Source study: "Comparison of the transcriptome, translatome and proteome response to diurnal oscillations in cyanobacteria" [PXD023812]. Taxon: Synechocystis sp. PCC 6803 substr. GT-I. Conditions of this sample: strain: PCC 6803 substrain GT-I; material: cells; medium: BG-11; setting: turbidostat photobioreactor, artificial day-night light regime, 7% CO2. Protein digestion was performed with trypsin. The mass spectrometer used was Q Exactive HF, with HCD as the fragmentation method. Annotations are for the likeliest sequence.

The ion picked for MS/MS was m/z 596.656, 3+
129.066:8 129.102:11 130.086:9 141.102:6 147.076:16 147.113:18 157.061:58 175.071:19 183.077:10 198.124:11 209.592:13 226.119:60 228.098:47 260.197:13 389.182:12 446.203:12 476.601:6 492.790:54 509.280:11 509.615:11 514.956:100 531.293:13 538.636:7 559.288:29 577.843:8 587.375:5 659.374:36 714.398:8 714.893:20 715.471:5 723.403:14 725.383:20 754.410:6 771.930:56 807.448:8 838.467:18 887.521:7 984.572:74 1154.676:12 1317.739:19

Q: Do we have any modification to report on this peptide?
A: No reportable modification.

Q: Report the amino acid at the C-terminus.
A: K = lysine.

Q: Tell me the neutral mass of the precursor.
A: A neutral mass of 1786.946 Da follows from (m/z − 1.00728) × 3.

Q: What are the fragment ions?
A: 147.11 [y(1)], 260.20 [y(2)], 587.38 [y(5)], 715.47 [y(6)], 887.52 [y(8)], 984.57 [y(9)], 492.79 [y(9)++], 1154.68 [y(11)], 577.84 [y(11)++], 1317.74 [y(12)], 659.37 [y(12)++], 723.40 [y(13)++], 771.93 [y(14)++], 514.96 [y(14)+++], 807.45 [y(15)++], 538.64 [y(15)+++], 175.07 [b(2)], 129.10 [y(1)-H2O], 130.09 [y(1)-NH3], 714.40 [y(13)-H2O++], 714.89 [y(13)-NH3++], 157.06 [b(2)-H2O], 228.10 [b(3)-H2O], 147.08 [a(2)], 198.12 [internal PQ-CO], 226.12 [internal PQ], 389.18 [internal PQY], 446.20 [internal PQYG], 559.29 [internal PQYGL]

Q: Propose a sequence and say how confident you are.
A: SSAPQYGLPGDKVEVIK
Certainty: very strong, 99%